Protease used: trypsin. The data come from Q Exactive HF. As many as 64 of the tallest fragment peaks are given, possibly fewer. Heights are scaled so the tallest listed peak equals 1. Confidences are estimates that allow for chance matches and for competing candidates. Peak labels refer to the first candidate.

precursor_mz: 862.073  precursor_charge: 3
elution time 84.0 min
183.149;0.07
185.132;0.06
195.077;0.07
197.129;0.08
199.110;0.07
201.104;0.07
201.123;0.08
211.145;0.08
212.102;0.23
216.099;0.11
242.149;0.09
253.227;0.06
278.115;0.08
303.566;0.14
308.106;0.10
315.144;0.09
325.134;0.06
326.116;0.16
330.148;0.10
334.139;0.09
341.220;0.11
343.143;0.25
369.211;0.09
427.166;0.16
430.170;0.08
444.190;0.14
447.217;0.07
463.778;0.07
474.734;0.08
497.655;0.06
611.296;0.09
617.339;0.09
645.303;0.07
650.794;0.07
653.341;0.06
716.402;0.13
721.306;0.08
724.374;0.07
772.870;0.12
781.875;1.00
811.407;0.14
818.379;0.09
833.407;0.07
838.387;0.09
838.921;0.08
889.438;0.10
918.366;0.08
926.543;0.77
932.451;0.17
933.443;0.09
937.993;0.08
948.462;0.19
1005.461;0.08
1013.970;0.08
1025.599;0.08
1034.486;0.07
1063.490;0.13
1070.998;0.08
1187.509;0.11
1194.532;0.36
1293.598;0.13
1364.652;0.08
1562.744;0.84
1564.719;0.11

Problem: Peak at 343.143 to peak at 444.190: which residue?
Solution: Gap 101.047: threonine (T), residue mass 101.048.

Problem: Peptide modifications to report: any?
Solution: No, there is none to report.

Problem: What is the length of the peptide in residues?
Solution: Residue count: 23.

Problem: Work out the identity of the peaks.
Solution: IP-CO internal 183.149; b2-NH3 195.077; SI internal 201.123; IP internal 211.145; b2 212.102; TN internal 216.099; a3 315.144; b3-H2O 325.134; b3-NH3 326.116; PMT internal 330.148; b3 343.143; PTAV internal 369.211; b4-NH3 427.166; b4 444.190; y8 2+ 474.734; y5 611.296; b6 721.306; y6 724.374; y14-H2O 2+ 772.870; y14 2+ 781.875; y7 811.407; y17 2+ 932.451; y8 948.462; y18-NH3 2+ 1005.461; y18 2+ 1013.970; y9 1063.490; y19 2+ 1070.998; y10 1194.532; y11 1293.598; y12 1364.652; y14 1562.744

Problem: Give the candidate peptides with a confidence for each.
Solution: NPMTNYSTIPTAVMDHSISAFMR (confidence 99%)

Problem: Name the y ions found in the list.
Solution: y5, y6, y7, y8, y9, y10, y11, y12, y14, y17, y18 and y19.

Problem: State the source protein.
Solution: Sulfotransferase 1A1 (SULT1A1, P50227), residues 235 to 257.

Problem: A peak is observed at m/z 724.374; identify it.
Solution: Ion: y6. m/z: 724.374. Corresponds to the last 6 residues (ISAFMR), charge 1+.